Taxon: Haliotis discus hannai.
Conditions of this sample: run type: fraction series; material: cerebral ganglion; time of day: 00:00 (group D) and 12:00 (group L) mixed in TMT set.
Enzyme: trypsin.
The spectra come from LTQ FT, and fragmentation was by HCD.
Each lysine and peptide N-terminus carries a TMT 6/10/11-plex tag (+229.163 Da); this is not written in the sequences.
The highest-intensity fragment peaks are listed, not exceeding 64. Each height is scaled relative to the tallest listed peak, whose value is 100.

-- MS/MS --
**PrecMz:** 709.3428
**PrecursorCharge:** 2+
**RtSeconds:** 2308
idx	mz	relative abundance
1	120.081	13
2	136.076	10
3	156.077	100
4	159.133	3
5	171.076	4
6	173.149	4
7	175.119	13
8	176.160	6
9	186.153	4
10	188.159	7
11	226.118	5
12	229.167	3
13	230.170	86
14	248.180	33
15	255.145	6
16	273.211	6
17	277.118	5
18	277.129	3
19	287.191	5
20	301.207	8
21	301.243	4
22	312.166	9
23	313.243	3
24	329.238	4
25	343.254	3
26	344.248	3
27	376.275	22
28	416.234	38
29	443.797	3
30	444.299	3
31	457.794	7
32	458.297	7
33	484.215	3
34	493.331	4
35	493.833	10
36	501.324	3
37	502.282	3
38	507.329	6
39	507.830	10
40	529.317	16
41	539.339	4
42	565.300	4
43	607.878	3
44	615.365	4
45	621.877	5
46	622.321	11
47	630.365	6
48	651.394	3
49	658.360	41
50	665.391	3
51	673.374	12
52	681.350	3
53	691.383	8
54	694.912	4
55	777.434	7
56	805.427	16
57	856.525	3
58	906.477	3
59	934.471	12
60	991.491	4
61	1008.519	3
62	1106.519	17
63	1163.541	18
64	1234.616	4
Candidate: ADIEFEGDGVH - 0.99
Modifications: only the fixed ones | Formula: C59[13C]4H93N14[15N]O22 | Theoretical neutral mass: 1416.6724 Da | Cleavages seen: 10 of 10 | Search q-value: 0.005 | Cleavage: one end was not made by the enzyme
Fragment ions: 120.081 = F immonium, 156.077 = y1, 230.170 = cleaved tag, 255.145 = y2, 273.211 = a1, 277.118 = int. EF, 301.207 = b1, 312.166 = y3, 416.234 = b2, 484.215 = y5, 501.324 = a3, 529.317 = b3, 630.365 = a4, 658.360 = b4, 777.434 = a5, 805.427 = b5, 906.477 = a6, 934.471 = b6, 991.491 = b7, 1106.519 = b8, 1163.541 = b9